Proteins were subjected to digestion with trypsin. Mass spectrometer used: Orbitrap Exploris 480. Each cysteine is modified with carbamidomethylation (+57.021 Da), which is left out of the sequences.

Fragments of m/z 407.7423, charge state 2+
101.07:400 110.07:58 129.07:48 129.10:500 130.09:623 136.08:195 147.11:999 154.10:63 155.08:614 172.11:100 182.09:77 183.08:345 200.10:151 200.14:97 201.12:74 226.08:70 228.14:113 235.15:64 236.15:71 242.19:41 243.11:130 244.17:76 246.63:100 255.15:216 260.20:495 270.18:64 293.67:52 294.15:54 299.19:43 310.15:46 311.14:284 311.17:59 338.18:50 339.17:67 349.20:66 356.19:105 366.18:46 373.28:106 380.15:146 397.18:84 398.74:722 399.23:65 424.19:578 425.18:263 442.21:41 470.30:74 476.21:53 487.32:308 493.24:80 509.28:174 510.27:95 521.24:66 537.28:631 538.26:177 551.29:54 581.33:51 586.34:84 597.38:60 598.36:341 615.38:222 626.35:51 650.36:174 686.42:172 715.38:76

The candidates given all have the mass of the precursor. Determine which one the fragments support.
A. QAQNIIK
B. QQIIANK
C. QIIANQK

A, i.e. QAQNIIK. Match counts for b and y ions: 9 for A, 2 for B and 2 for C.

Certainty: very strong
Matched peaks: 101.07 -> a1, 129.10 -> y1-H2O, 130.09 -> y1-NH3, 147.11 -> y1, 172.11 -> a2, 182.09 -> b2-H2O, 183.08 -> b2-NH3, 200.10 -> b2, 200.14 -> int(NI-CO), 228.14 -> int(NI), 242.19 -> y2-H2O, 243.11 -> int(QN), 244.17 -> y4 2+, 260.20 -> y2, 310.15 -> b3-H2O, 311.14 -> b3-NH3, 356.19 -> int(QNI), 373.28 -> y3, 398.74 -> parent-H2O 2+, 399.23 -> parent-NH3 2+, 424.19 -> b4-H2O, 425.18 -> b4-NH3, 442.21 -> b4, 470.30 -> y4-NH3, 487.32 -> y4, 537.28 -> b5-H2O, 538.26 -> b5-NH3, 598.36 -> y5-NH3, 615.38 -> y5, 650.36 -> b6-H2O, 686.42 -> y6